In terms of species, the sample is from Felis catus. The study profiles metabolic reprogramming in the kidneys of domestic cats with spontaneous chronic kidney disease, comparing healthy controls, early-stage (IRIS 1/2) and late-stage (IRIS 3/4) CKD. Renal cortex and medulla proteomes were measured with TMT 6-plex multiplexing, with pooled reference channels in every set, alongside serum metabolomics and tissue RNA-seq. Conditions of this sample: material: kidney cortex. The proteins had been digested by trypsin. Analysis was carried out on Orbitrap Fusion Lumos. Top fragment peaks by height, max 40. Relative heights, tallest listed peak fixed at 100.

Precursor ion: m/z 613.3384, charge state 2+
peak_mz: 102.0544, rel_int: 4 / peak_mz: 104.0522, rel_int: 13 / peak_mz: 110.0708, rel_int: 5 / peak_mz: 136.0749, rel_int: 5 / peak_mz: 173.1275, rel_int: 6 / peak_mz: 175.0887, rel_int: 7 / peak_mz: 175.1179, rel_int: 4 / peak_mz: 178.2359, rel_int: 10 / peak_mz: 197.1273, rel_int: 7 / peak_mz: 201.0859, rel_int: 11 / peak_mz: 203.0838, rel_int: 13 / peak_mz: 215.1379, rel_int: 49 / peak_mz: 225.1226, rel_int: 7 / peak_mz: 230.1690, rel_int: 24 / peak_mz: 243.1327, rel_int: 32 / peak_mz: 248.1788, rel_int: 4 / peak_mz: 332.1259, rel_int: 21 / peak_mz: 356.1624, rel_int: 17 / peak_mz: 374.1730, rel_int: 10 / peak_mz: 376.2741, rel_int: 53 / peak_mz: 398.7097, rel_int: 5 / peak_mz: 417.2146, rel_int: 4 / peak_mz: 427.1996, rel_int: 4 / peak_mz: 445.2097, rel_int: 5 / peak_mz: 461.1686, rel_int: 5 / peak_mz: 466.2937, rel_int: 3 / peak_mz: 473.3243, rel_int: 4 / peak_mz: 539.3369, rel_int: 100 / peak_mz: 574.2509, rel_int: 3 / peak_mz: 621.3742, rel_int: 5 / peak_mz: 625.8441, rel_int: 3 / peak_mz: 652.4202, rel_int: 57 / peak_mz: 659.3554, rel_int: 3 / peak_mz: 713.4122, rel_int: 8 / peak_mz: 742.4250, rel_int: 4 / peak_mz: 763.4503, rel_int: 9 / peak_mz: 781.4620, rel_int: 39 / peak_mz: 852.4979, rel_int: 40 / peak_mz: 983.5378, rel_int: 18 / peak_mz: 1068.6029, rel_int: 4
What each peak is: 376.2741 y(1) +K[+229.1629]; 539.3369 y(2) +Y; 652.4202 y(3) +I; 781.4620 y(4) +E; 852.4979 y(5) +A; 983.5378 y(6) +M; 243.1327 b(2) +EI; 374.1730 b(3) +M; 445.2097 b(4) +A; 574.2509 b(5) +E; 763.4503 y(4)-H2O; 225.1226 b(2)-H2O; 356.1624 b(3)-H2O; 427.1996 b(4)-H2O; 102.0544 a(1); 215.1379 a(2); 417.2146 a(4); 175.0887 int. MA-CO; 201.0859 int. AE; 203.0838 int. MA; 332.1259 int. MAE; 104.0522 M immonium; 136.0749 Y immonium; 230.1690 intact tag
Leading candidate: EIMAEIYK[+229.1629], probability 0.99
Chemical formula: C53[13C]4H93N10[15N]O16S
Theoretical neutral mass: 1224.6627 Da
Cleavages seen: 6 of 7
Species: Felis catus